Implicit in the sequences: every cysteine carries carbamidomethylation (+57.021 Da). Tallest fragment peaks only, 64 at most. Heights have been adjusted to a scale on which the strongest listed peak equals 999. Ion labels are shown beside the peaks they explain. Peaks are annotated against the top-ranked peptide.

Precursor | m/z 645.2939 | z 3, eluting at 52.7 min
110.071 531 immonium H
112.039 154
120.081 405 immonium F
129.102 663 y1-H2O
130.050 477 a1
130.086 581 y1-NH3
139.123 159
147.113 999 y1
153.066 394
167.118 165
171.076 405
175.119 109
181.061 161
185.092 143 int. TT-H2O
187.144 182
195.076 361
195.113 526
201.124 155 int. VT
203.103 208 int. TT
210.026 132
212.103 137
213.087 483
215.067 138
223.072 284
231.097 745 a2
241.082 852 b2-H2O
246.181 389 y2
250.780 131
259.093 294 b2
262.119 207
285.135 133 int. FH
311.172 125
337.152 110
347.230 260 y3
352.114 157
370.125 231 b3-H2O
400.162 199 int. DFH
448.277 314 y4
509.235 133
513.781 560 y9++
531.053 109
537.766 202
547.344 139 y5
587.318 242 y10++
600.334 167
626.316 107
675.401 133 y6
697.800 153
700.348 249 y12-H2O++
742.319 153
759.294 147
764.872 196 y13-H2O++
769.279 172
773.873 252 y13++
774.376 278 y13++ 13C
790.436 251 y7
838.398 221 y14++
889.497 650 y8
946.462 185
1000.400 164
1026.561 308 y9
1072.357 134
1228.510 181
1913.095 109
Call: [+42.0106]-DTEEEDFHVDQVTTVK (firm)
Modifications: acetylation on the N-terminus
Elemental formula: C82H124N20O34
Monoisotopic mass: 1932.8589 Da
Error: +0.5 ppm
Intensity explained: 63%
Backbone bonds with an ion: 12 of 15
Protein: Alpha-1-antitrypsin (SERPINA1, P01009)
Organism: Homo sapiens
Stretches of unproven order: D1-T2, E4-D6

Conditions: Taxonomy: Homo sapiens. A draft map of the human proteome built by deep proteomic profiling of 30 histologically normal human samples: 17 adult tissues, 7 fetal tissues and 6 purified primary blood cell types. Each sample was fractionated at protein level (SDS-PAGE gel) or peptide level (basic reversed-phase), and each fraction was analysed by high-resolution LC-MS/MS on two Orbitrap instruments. Recorded for this sample: clinical group: histologically normal; time: adult; material: testis; extract: SDS-PAGE gel protein fractionation; method: gel fractionation, LTQ Orbitrap Elite; fraction: 12. The protein sample was treated with trypsin for digestion. Tandem mass spectra were obtained by HCD.